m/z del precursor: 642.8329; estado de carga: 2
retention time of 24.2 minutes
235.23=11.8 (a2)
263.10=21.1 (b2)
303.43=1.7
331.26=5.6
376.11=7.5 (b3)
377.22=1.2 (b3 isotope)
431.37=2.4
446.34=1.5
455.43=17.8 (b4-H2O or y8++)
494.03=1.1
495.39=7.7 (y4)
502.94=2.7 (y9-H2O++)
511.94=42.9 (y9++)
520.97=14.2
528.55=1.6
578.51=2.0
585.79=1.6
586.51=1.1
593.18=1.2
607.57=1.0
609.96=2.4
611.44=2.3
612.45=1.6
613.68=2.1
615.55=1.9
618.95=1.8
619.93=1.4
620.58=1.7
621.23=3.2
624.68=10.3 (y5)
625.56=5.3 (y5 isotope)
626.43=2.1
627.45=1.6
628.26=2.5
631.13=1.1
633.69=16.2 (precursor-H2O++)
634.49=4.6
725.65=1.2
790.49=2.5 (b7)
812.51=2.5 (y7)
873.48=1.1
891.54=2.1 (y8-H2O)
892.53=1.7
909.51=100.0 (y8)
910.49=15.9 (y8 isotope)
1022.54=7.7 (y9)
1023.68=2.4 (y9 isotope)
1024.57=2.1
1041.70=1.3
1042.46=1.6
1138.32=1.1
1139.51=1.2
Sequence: YVIPSTEPHNK
Probability correct: 0.99
Modifications: none
Molecular formula: C58H89N15O18
Theoretical neutral mass: 1283.6510 Da
Error: +0.2 ppm
Share of listed intensity explained: 78%
Bond coverage: 5 of 10
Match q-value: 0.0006
Observed mass: 1283.651 Da
Order not fixed by the main ion series: Y1-V2, S5-T6, P8-K11

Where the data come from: The sample derives from Magallana gigas. Cleavage enzyme: trypsin. Fragmentation used: CID. Low-resolution MS/MS; allow 0.5 m/z on fragment masses.